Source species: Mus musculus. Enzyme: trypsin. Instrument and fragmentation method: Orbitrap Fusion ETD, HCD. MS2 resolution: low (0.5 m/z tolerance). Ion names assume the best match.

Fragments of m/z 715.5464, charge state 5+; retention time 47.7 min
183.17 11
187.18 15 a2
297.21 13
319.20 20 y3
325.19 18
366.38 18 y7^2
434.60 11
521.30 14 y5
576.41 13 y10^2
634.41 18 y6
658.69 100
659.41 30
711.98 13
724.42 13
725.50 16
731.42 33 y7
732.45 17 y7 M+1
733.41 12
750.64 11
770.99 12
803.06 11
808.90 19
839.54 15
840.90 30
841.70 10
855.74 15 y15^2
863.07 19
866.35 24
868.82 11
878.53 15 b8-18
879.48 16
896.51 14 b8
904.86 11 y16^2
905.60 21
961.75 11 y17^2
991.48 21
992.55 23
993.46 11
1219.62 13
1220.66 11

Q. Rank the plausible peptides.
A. LTEAC(cam)AHLRDPDC(cam)LLVATDRDPWHPLSDGSR - almost certain, 99%